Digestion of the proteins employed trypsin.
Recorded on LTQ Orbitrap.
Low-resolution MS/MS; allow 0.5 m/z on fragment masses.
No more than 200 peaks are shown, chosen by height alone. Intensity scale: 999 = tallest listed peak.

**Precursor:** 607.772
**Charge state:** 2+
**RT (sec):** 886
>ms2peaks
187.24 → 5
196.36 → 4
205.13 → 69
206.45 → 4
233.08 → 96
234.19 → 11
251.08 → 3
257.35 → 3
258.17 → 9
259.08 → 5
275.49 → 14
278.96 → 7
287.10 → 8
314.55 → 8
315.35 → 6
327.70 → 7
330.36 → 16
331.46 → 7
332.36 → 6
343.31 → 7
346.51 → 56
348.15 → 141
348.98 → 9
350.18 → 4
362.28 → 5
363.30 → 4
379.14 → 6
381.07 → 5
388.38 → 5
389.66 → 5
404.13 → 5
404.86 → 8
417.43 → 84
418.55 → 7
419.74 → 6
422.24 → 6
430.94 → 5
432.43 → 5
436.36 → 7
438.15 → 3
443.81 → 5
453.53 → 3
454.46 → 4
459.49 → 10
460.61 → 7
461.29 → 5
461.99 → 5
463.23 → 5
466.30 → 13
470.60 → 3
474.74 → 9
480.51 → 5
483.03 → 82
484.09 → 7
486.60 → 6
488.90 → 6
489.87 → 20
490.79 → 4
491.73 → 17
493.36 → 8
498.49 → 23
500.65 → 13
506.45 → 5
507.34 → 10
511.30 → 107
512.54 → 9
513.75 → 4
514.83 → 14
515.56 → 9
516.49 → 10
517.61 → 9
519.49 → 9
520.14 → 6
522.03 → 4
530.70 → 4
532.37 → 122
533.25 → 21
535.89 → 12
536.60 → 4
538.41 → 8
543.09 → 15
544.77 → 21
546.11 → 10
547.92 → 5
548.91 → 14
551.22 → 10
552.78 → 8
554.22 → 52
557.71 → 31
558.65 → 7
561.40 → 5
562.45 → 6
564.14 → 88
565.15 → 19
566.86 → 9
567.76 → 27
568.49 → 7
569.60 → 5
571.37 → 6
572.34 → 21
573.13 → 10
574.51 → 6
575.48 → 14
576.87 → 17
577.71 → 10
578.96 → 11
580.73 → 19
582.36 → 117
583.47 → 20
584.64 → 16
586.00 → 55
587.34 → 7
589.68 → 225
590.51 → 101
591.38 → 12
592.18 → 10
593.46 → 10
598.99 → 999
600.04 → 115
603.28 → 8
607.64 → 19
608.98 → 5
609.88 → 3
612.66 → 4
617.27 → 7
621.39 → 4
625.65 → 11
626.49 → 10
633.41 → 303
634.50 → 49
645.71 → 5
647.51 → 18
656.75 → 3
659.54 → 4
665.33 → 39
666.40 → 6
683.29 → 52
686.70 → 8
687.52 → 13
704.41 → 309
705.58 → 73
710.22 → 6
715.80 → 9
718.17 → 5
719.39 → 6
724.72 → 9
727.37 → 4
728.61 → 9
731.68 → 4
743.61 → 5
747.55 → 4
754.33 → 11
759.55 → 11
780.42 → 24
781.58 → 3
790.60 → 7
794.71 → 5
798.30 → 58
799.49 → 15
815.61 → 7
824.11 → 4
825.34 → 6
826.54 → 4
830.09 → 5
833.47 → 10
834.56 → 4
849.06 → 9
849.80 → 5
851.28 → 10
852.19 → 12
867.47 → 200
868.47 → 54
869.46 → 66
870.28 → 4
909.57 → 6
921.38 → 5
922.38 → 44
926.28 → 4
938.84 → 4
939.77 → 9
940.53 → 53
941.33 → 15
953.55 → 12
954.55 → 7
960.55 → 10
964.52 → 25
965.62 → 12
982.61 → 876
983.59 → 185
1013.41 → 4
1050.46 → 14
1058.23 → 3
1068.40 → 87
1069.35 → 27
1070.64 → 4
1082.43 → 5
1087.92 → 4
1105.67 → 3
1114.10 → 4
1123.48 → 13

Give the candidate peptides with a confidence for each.
TMDYATDAAQK - very strong, 99%

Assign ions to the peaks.
205.13 is a2, 233.08 is b2, 346.51 is y3, 348.15 is b3, 417.43 is y4, 418.55 is y4 iso1, 483.03 is y9-H2O^2+ or a4, 511.30 is b4, 532.37 is y5, 533.25 is y5 iso1, 554.22 is a5, 564.14 is b5-H2O, 565.15 is b5-H2O iso1, 582.36 is b5, 583.47 is b5 iso1, 598.99 is precursor-H2O^2+, 633.41 is y6, 634.50 is y6 iso1, 665.33 is b6-H2O, 666.40 is b6-H2O iso1, 683.29 is b6, 704.41 is y7, 705.58 is y7 iso1, 780.42 is b7-H2O, 781.58 is b7-H2O iso1, 798.30 is b7, 799.49 is b7 iso1, 867.47 is y8, 868.47 is y8 iso1, 869.46 is b8, 870.28 is b8 iso1, 922.38 is b9-H2O, 940.53 is b9, 941.33 is b9 iso1, 964.52 is y9-H2O, 965.62 is y9-H2O iso1, 982.61 is y9, 983.59 is y9 iso1, 1068.40 is b10, 1069.35 is b10 iso1

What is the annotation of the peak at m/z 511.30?
Identity of m/z 511.30: b4 - the first 4 residues (TMDY), charge 1+.

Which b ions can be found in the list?
b2, b3, b4, b5, b6, b7, b8, b9 and b10.

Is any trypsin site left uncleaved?
None were missed.

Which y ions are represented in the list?
y3, y4, y5, y6, y7, y8 and y9.